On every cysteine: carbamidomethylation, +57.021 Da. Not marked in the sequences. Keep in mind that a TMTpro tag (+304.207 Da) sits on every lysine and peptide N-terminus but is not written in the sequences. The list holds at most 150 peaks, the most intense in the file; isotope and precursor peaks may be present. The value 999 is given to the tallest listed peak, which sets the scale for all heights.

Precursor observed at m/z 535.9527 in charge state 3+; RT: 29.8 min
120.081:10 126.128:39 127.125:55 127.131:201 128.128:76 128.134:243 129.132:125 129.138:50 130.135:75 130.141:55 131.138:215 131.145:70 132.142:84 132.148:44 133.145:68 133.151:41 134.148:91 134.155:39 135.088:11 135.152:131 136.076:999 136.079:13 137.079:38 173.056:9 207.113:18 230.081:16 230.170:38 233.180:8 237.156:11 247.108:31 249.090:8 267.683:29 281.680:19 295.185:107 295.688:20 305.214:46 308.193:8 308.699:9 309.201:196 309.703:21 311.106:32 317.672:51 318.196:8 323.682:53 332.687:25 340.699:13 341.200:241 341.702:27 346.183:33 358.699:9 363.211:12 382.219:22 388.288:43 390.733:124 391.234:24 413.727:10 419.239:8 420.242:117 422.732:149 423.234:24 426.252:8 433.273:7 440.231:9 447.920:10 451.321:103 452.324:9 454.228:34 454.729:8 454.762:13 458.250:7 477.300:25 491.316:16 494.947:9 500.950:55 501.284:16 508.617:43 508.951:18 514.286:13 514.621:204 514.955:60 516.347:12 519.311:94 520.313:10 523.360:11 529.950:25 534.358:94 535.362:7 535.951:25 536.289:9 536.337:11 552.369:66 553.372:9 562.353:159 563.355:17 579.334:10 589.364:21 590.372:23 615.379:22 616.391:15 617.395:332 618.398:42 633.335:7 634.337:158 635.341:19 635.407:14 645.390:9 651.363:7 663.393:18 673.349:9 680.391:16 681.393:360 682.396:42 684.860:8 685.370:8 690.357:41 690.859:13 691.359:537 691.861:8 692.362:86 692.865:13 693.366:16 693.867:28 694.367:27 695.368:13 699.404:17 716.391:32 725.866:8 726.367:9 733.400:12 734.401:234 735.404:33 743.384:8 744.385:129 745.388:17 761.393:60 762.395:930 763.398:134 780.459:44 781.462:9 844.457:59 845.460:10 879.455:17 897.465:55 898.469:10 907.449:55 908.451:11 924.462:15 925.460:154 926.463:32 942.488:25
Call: DVDGAYM[Oxidation]T[Dehydrated]K
Reliability: fairly confident
Other candidates: none
Theoretical neutral mass: 1604.8365 Da; Matched intensity: 82%; Bonds covered: 8 of 8; From protein: Keratin, type II cytoskeletal 1 (KRT1, P04264); Protein positions: 290-298; Taxon: Homo sapiens; Neutral mass: 1604.836 Da; Order not fixed by the main ion series: none
Fragment annotation: 136.076: Imm-Y, 762.395: b5, 691.359: b4, 681.393: y3, 617.395: y3-CH4SO, 128.134: reporter ion, 341.200: y3 2+, 734.401: a5, 131.138: reporter ion, 514.621: p-CH4SO 3+, 127.131: reporter ion, 309.201: y3-CH4SO 2+, 634.337: b3, 925.460: b6, 422.732: y4 2+, 763.398: b5 isotope, 135.152: reporter ion, 744.385: b5-H2O, 129.132: reporter ion, 390.733: y4-CH4SO 2+, 420.242: b1, 451.321: y1, 519.311: b2, 134.148: reporter ion, 692.362: b4 isotope, 132.142: reporter ion, 128.128: reporter ion, 130.135: reporter ion, 131.145: reporter ion, 133.145: reporter ion, 514.955: p-CH4SO 3+ isotope, 844.457: y4, 127.125: reporter ion, 907.449: b6-H2O, 897.465: a6, 130.141: reporter ion, 129.138: reporter ion, 305.214: intact tag, 132.148: reporter ion, 780.459: y4-CH4SO, 682.396: y3 isotope, 618.398: y3-CH4SO isotope, 133.151: reporter ion, 126.128: reporter ion, 134.155: reporter ion, 137.079: Imm-Y isotope, 735.404: a5 isotope, 926.463: b6 isotope, 311.106: internal YM[Oxidation], 267.683: y2 2+, 341.702: y3 2+ isotope, 332.687: y3-NH3 2+, 535.951: p 3+, 529.950: p-H2O 3+, 423.234: y4 2+ isotope, 391.234: y4-CH4SO 2+ isotope, 309.703: y3-CH4SO 2+ isotope, 635.341: b3 isotope, 745.388: b5-H2O isotope, 693.366: b4 2nd isotope, 491.316: a2, 516.347: y2-H2O, 908.451: b6-H2O isotope, 413.727: y4-H2O 2+, 845.460: y4 isotope, 520.313: b2 isotope, 898.469: a6 isotope, 673.349: b4-H2O, 452.324: y1 isotope, 536.289: p 3+ isotope, 781.462: y4-CH4SO isotope, 173.056: internal DG, 426.252: y5-CH4SO 2+, 458.250: y5 2+

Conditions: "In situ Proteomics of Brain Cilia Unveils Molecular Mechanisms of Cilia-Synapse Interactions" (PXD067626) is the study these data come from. Material from Mus musculus was analysed. Sample conditions: extract: streptavidin-enriched biotinylated proteins; fraction: fraction 4. enzyme=trypsin. Fragmented using HCD.